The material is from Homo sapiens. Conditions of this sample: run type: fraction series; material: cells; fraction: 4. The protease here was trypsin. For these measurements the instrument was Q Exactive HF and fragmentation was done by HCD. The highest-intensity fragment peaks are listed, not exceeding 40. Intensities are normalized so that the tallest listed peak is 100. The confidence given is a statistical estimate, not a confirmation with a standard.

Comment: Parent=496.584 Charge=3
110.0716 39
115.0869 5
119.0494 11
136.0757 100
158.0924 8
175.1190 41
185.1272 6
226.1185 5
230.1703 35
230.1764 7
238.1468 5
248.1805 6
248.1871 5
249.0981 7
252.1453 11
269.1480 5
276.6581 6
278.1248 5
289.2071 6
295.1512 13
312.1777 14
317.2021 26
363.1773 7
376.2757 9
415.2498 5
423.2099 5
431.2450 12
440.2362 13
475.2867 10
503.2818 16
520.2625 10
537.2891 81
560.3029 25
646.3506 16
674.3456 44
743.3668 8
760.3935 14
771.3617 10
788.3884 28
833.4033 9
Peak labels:
- 175.12: y1
- 312.18: y2
- 440.24: y3
- 537.29: y4
- 269.15: y4++
- 317.20: b1
- 503.28: b2
- 560.30: b3
- 674.35: b4
- 788.39: b5
- 158.09: y1-NH3
- 295.15: y2-NH3
- 423.21: y3-NH3
- 520.26: y4-NH3
- 771.36: b5-NH3
- 289.21: a1
- 475.29: a2
- 646.35: a4
- 760.39: a5
- 226.12: PQ internal
- 363.18: PQH internal
- 110.07: imm H
- 136.08: imm Y
- 230.17: tag ion
Hits:
  [+229.1629]-SWGNNYPQHR: 0.99
Molecular formula: C63[13C]4H95N20[15N]O18
Share of listed intensity explained: 83%
Observed mass: 1486.730 Da
Residues whose order the peaks leave open: none